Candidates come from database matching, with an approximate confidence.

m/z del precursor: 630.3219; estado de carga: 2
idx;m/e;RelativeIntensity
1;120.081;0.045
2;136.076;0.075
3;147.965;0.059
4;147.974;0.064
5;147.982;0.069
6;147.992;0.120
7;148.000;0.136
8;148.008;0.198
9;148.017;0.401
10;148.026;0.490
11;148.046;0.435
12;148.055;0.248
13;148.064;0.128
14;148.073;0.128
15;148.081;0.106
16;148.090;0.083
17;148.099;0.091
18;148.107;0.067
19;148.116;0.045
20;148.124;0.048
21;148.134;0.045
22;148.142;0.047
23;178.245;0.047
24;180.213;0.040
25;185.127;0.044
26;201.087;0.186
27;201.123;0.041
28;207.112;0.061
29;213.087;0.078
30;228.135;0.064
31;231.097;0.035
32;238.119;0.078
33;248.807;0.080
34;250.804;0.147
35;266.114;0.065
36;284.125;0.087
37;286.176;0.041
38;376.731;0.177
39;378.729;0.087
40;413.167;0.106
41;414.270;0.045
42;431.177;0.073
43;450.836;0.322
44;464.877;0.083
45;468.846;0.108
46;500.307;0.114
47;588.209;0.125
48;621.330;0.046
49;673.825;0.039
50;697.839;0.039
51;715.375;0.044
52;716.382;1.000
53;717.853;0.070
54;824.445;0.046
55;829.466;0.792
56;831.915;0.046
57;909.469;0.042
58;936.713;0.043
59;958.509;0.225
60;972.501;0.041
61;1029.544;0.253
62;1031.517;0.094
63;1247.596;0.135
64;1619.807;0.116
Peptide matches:
  ETAELSETLTR[Label:13C(6)15N(4)] (confident, 99%)
Modifications: a heavy SILAC label on R11; Elemental formula: C45[13C]6H88N10[15N]4O22; Theoretical neutral mass: 1258.6280 Da; Precursor error: +1.0 ppm; Intensity explained: 33%; Backbone bonds with an ion: 7 of 10; Protein's organism: Homo sapiens; Residues whose order the peaks leave open: E1-T2, S6-E7, T8-L9
Peak labels: 185.13 y1, 213.09 b2-H2O, 231.10 b2, 284.13 b3-H2O, 286.18 y2, 413.17 b4-H2O, 431.18 b4, 500.31 y4, 716.38 y6, 829.47 y7, 958.51 y8, 1029.54 y9

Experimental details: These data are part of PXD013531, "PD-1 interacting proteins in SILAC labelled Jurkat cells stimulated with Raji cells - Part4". The analysed material came from Homo sapiens. Conditions of this sample: strain: Jurkat T cells with heavy-labelled Raji B cells; material: PD-1-OST affinity-purified complexes from cell lysate; extract: Strep-Tactin affinity purification. The peptides come from proteins digested with trypsin. Acquired on Orbitrap Fusion Lumos. Peaks come from MaxQuant's processed lists, in which most multiply charged fragments are given as 1+.